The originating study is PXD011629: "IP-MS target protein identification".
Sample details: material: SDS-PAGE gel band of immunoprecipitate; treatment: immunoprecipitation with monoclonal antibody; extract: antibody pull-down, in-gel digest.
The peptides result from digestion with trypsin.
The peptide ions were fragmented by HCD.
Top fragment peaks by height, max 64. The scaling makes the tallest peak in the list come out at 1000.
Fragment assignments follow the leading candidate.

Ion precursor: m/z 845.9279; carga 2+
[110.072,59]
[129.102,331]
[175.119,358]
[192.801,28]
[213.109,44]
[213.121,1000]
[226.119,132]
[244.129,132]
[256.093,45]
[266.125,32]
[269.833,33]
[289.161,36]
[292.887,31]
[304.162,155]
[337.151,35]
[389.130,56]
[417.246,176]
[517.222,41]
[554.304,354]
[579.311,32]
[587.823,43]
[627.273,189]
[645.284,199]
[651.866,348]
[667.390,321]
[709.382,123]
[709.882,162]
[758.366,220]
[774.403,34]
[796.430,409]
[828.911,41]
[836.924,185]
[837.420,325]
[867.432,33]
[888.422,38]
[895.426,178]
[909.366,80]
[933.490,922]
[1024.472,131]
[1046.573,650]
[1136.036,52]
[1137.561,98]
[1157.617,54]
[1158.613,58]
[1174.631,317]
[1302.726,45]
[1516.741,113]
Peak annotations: 175.119 [y1]; 304.162 [y2]; 417.246 [y3]; 554.304 [y4]; 667.390 [y5]; 796.430 [y6]; 933.490 [y7]; 1046.573 [y8]; 1174.631 [y9]; 587.823 [y9(2+)]; 1302.726 [y10]; 651.866 [y10(2+)]; 709.382 [y11(2+)]; 389.130 [b4]; 517.222 [b5]; 645.284 [b6]; 758.366 [b7]; 895.426 [b8]; 1024.472 [b9]; 1137.561 [b10]; 1516.741 [b13]; 1157.617 [y9-NH3]; 579.311 [y9-NH3(2+)]; 256.093 [b3-H2O]; 627.273 [b6-H2O]; 867.432 [a8]; 836.924 [precursor-H2O(2+)]; 837.420 [precursor-NH3(2+)]; 244.129 [int(DK)]; 110.072 [imm. H]; 709.882 [y11(2+) isotope]; 1158.613 [y9-NH3 isotope]
Peptide: GSEDKQLHELHLER [near certain, 99%]
Modifications: none
Monoisotopic mass: 1689.8434 Da
Intensity explained: 77%
Backbone bonds with an ion: 11 of 13
Protein match: Unconventional myosin-Ig (MYO1G, B0I1T2)
Location: 210-223
Organism: Homo sapiens
Stretches of unproven order: G1-E3